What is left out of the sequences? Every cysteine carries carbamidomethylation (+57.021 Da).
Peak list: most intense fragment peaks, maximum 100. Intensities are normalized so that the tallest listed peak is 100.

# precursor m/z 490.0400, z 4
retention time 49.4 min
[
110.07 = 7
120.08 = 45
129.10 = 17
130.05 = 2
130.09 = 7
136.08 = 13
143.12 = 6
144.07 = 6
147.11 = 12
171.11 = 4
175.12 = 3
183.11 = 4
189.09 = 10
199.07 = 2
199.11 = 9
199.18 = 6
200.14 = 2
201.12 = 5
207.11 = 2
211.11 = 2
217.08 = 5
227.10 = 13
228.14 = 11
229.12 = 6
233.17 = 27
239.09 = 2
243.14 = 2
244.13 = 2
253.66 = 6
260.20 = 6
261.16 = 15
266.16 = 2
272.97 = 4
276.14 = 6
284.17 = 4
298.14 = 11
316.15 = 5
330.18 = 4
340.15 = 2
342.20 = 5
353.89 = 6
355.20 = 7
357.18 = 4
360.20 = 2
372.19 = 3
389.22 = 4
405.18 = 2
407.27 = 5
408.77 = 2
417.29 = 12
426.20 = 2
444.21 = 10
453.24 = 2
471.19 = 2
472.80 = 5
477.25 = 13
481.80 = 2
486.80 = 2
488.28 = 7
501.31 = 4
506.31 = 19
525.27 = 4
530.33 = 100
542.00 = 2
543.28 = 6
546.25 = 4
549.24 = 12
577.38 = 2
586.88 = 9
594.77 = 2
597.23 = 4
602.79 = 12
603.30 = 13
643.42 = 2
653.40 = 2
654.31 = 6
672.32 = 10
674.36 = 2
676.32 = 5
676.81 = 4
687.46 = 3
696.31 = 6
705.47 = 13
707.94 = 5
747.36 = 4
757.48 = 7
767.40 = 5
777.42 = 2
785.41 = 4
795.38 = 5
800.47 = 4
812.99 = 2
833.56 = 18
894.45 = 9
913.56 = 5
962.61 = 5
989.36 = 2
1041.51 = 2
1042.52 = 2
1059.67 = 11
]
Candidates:
- DTVQVELIPEKKGLFLK | 99%
PTMs: none
Monoisotopic mass: 1956.1296 Da
Share of listed intensity explained: 68%
Backbone bonds with an ion: 14 of 16
Source protein: Sorting nexin-8 (SNX8, Q9Y5X2)
Residues: 75-91
Identified fragments: {"147.11": "y1", "260.20": "y2", "407.27": "y3", "577.38": "y5", "705.47": "y6", "833.56": "y7", "417.29": "y7^2+", "962.61": "y8", "481.80": "y8^2+", "1059.67": "y9", "530.33": "y9^2+", "353.89": "y9^3+", "586.88": "y10^2+", "643.42": "y11^2+", "707.94": "y12^2+", "757.48": "y13^2+", "217.08": "b2", "316.15": "b3", "444.21": "b4", "543.28": "b5", "672.32": "b6", "785.41": "b7", "129.10": "y1-H2O", "130.09": "y1-NH3", "408.77": "y7-NH3^2+", "472.80": "y8-H2O^2+", "812.99": "y14-NH3^2+", "199.07": "b2-H2O", "298.14": "b3-H2O", "426.20": "b4-H2O", "525.27": "b5-H2O", "654.31": "b6-H2O", "767.40": "b7-H2O", "189.09": "a2", "143.12": "GL-CO internal", "171.11": "GL internal", "183.11": "TV-H2O internal", "199.11": "PE-CO internal", "200.14": "VQ-CO internal", "201.12": "TV internal", "211.11": "VE-H2O internal", "227.10": "PE internal", "228.14": "VQ internal", "229.12": "VE internal", "233.17": "LF-CO internal", "243.14": "EL internal", "261.16": "LF internal", "342.20": "VEL internal", "355.20": "PEK internal", "357.18": "QVE internal", "120.08": "imm F"}

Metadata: Sample organism: Homo sapiens. Proteins were proteolysed with trypsin. Peptide fragmentation: HCD.